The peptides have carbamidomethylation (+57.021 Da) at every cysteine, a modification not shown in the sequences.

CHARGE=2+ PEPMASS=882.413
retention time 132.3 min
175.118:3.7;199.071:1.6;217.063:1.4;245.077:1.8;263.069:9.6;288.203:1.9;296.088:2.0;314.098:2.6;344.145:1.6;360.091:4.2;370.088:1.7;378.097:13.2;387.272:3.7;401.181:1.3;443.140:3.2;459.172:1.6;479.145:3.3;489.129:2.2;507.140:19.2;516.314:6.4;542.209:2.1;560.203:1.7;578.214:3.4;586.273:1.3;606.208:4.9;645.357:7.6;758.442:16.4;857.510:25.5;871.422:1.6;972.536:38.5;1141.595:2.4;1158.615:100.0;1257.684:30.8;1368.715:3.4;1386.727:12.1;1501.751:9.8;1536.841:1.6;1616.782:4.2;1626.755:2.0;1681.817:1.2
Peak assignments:
175.118	y1
199.071	b2-CH4SO
245.077	int DE
263.069	b2
288.203	y2
314.098	b3-CH4SO
344.145	int DEV
378.097	b3
387.272	y3
401.181	int VWD
443.140	b4-CH4SO
459.172	int DDEV
479.145	a4
489.129	b4-H2O
507.140	b4
516.314	y4
542.209	b5-CH4SO
578.214	a5
606.208	b5
645.357	y5
758.442	y6
857.510	y7
972.536	y8
1141.595	y9-NH3
1158.615	y9
1257.684	y10
1368.715	y11-H2O
1386.727	y11
1501.751	y12
1616.782	y13
Candidates, best first:
  M(ox)DDEVWDVLEEVIR | 0.99
Mods: oxidation on M1 | Molecular formula: C76H118N18O28S | Intensity explained: 95% | Observed mass: 1762.811 Da | Stretches of unproven order: none

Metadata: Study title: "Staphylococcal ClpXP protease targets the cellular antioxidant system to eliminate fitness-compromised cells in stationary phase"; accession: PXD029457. organism=Staphylococcus aureus. 100 µg protein reduced (DTT), alkylated (iodoacetamide), trypsin digested, C18 cleaned; 500 ng on 50 cm PepMap C18 nanoLC, 155 min gradient; Orbitrap Fusion Lumos DDA, HCD, MS1 120k, MS2 30k. The sample was digested using trypsin. The instrument used was Orbitrap Fusion Lumos.